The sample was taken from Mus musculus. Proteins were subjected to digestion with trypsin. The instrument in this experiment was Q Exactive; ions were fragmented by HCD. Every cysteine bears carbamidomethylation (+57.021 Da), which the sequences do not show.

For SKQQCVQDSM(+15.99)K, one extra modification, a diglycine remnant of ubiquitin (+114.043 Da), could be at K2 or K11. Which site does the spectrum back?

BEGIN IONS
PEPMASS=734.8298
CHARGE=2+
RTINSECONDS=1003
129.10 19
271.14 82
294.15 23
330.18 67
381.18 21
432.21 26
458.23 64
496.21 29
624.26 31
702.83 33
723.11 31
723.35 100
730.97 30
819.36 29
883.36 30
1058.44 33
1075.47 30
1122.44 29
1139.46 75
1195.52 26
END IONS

Modification at K2 explains b(2)+ at 330.18, b(3)+ at 458.23 and y(5)+ at 624.26; modification at K11 does not. It is on K2, making the peptide SK(+114.04)QQCVQDSM(+15.99)K.

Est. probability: 0.99
Fragment annotation:
330.18  b(2)+
458.23  b(3)+
702.83  prec-CH4SO++
624.26  y(5)+
883.36  y(7)+
1122.44  y(9)-NH3+
819.36  y(7)-CH4SO+
496.21  y(4)+
432.21  y(4)-CH4SO+
381.18  y(3)+
129.10  y(1)-H2O+